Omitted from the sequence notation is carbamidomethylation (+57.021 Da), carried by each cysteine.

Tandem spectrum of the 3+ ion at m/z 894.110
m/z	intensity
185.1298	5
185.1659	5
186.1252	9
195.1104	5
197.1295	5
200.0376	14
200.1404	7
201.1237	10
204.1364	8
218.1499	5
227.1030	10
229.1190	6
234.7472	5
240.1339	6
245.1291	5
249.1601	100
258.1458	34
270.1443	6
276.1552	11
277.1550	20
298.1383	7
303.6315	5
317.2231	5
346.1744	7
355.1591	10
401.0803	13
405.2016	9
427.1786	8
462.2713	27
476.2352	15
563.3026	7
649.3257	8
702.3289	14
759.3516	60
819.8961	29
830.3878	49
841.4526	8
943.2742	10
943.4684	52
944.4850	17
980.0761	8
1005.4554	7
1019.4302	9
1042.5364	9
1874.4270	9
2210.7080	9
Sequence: YLSSLKEERM(ox)AAQDVLAGPEAEEK
Chance of being right: 0.90
Mods: oxidation on M10; Molecular formula: C114H186N30O42S; Theoretical neutral mass: 2679.3062 Da; Cleavages seen: 9 of 23; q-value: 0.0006; Order taken from the database: Y1-L2, S3-D14, P19-E20, E23-K24
Ions assigned: [(185.1298, "internal LA"), (201.1237, "internal LS"), (227.1030, "internal PE"), (249.1601, "a2"), (258.1458, "y2-H2O"), (276.1552, "y2"), (277.1550, "b2"), (298.1383, "internal PEA"), (346.1744, "b3-H2O"), (355.1591, "internal AGPE"), (405.2016, "y3"), (427.1786, "internal PEAE"), (476.2352, "y4"), (702.3289, "y6"), (759.3516, "y7"), (819.8961, "b14 2+"), (830.3878, "y8"), (943.4684, "y9"), (1042.5364, "y10")]

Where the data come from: Protease used: trypsin.